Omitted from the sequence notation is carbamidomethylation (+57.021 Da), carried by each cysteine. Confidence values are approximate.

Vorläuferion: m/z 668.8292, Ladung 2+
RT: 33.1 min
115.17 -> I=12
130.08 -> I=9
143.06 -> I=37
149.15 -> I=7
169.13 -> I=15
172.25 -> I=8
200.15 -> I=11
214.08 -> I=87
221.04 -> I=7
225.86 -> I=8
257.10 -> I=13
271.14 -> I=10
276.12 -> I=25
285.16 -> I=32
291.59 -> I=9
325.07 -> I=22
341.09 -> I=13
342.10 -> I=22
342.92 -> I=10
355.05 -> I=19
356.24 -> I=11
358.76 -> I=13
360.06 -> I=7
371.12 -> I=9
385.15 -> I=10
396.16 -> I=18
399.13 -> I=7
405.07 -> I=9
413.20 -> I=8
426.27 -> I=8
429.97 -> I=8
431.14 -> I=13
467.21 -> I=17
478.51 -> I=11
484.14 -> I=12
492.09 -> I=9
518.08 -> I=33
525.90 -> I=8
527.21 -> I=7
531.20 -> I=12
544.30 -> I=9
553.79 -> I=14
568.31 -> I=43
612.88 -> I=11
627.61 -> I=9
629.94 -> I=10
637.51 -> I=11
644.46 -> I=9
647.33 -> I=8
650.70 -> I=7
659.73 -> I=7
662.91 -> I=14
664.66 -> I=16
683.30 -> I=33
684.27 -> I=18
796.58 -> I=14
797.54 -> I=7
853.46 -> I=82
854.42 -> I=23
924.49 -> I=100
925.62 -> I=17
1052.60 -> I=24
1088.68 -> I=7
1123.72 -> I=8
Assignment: AAAAQAGLDYETR - very high
Mods: none
Elemental formula: C56H89N17O21
Calculated mass: 1335.6419 Da
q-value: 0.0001
Observed mass: 1335.644 Da
Order not fixed by the main ion series: G7-L8, Y10-E11, T12-R13
Peaks accounted for: y8 at 924.49, b3 at 214.08, y7 at 853.46, y4 at 568.31, b2 at 143.06, y5 at 683.30, b4 at 285.16, y2 at 276.12, y9 at 1052.60, y7 iso1 at 854.42, b5-NH3 at 396.16, y5 iso1 at 684.27, b6-NH3 at 467.21, y8 iso1 at 925.62, a4 at 257.10, b6 at 484.14, a2 at 115.17, a5 at 385.15, b5 at 413.20, precursor-H2O²⁺ at 659.73

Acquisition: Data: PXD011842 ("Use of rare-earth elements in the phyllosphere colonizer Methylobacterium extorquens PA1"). Organism of origin: Methylorubrum extorquens PA1. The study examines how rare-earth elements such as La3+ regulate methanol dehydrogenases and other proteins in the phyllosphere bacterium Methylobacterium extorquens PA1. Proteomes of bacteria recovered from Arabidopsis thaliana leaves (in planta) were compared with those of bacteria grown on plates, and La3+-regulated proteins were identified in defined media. Recorded for this sample: strain: PA1; material: bacterial cells; setting: in planta (Arabidopsis thaliana phyllosphere). Cleaved with trypsin. Setup: Orbitrap Fusion, HCD. Fragment masses are of low resolution, good to about 0.5 m/z.